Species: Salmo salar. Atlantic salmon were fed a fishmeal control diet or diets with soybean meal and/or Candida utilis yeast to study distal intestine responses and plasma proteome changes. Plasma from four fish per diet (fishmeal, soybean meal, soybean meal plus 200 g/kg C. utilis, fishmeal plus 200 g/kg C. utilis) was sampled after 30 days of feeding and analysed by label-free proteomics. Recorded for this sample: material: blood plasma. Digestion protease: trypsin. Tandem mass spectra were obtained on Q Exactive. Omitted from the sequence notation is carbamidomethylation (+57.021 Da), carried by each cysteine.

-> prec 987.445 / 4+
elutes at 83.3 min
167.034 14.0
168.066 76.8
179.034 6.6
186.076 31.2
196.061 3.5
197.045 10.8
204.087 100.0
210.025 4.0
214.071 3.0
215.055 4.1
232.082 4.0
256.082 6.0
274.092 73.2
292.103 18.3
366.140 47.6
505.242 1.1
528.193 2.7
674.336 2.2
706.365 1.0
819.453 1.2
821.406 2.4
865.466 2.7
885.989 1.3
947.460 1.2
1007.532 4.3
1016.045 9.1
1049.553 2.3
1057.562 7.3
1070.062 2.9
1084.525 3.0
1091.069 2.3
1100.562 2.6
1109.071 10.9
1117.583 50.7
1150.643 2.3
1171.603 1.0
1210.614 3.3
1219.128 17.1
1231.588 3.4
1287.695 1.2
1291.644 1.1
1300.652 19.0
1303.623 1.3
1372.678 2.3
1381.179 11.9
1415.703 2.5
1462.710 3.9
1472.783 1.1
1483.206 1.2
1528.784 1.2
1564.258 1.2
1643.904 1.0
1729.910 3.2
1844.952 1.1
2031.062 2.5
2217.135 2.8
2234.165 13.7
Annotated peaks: 505.24 [b4]; 947.46 [b9]; 1084.53 [b10 +H]; 1231.59 [b11 +F]; 1415.70 [b13 +AI]; 1528.78 [b14 +L]; 168.07 [oxonium HexNAc-2H2O]; 186.08 [oxonium HexNAc-H2O]; 204.09 [oxonium HexNAc]; 274.09 [oxonium NeuAc-H2O]; 292.10 [oxonium NeuAc]; 366.14 [oxonium HexHexNAc]; 528.19 [oxonium Hex2HexNAc]; 1016.05 [Y0^2+]; 1117.58 [Y1^2+]; 1219.13 [Y2^2+]; 1381.18 [Y4^2+]; 2031.06 [Y0]; 2234.17 [Y1]
Call: FNKDSGLANHFAILN(HexNAc4Hex5NeuAc1)ITR isolated at M+2 - good, 90%
Modifications: an N-glycan of composition HexNAc4Hex5NeuAc1 on N15
Formula: C164H262N32O79
Calculated mass: 3943.7468 Da
Matched intensity: 76%
Cleavages seen: 6 of 17